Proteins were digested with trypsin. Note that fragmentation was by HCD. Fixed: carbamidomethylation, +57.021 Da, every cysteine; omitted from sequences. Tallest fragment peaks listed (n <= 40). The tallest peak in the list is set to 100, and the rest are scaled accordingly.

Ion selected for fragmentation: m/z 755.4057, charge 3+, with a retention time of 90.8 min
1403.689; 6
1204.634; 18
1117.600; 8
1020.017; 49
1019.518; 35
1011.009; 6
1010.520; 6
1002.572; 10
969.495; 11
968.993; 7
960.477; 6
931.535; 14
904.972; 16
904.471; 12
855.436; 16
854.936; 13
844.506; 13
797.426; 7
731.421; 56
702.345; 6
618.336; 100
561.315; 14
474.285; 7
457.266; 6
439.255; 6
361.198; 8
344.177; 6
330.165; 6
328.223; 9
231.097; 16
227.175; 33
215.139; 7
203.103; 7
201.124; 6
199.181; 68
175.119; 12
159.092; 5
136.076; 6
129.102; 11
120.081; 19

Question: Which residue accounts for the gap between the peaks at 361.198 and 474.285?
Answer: They sit 113.087 apart, and that matches leucine or isoleucine (L/I) (residue mass 113.084).

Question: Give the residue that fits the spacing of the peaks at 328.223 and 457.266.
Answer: The step is 129.043; glutamate (E) has residue mass 129.043 and matches it.

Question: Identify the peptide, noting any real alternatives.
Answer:
  LLTEVDFNKSDASLLGSLWR (prob. 99%)

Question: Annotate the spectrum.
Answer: Imm-F at 120.081, Imm-W at 159.092, y1 at 175.119, a2 at 199.181, internal SL at 201.124, internal TE-CO at 203.103, internal LT at 215.139, b2 at 227.175, internal TE at 231.097, b3 at 328.223, internal TEV at 330.165, y2 at 361.198, b4-H2O at 439.255, b4 at 457.266, y3 at 474.285, y4 at 561.315, y5 at 618.336, b13-NH3 2+ at 702.345, y6 at 731.421, y14 2+ at 797.426, y7 at 844.506, y15 2+ at 854.936, y15 2+ M+1 at 855.436, y16 2+ at 904.471, y16 2+ M+1 at 904.972, y8 at 931.535, y17-NH3 2+ at 960.477, y17 2+ at 968.993, y17 2+ M+1 at 969.495, y9 at 1002.572, y18-H2O 2+ at 1010.520, y18-NH3 2+ at 1011.009, y18 2+ at 1019.518, y18 2+ M+1 at 1020.017, y10 at 1117.600, y11 at 1204.634

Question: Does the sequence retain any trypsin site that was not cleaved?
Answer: 1, after K9.